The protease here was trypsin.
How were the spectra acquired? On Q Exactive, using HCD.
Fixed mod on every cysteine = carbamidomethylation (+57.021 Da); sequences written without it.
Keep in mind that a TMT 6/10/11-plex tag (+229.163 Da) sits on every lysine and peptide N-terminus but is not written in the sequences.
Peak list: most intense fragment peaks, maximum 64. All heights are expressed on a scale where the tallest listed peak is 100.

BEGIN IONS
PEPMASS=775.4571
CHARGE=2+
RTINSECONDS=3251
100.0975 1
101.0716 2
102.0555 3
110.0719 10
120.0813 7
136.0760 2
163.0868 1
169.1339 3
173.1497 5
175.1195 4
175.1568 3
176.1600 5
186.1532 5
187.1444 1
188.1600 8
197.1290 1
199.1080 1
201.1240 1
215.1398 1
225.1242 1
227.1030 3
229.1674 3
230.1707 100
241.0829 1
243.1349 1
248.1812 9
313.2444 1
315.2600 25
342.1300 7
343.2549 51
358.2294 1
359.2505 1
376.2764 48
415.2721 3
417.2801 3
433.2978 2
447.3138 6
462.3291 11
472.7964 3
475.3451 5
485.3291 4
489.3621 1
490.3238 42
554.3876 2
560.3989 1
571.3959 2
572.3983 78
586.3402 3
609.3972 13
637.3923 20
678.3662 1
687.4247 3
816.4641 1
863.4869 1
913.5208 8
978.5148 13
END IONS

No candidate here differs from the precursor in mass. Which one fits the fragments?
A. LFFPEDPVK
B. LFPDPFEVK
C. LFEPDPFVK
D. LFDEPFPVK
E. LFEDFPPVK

LFFPEDPVK (A). b and y ions matched to peaks: 11 for A, 4 for B, 4 for C, 6 for D and 6 for E.

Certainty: 0.99
Fragment matches:
230.1707  whole tag
572.3983  y3
343.2549  b1
376.2764  y1
490.3238  b2
315.2600  a1
637.3923  b3
978.5148  b6
609.3972  a3
462.3291  a2
913.5208  y6
120.0813  imm. F
342.1300  int PED
475.3451  y2
102.0555  imm. E
687.4247  y4
227.1030  int PE
169.1339  int PV-CO
554.3876  y3-H2O
359.2505  y1-NH3
863.4869  b5
816.4641  y5
199.1080  int PE-CO
197.1290  int PV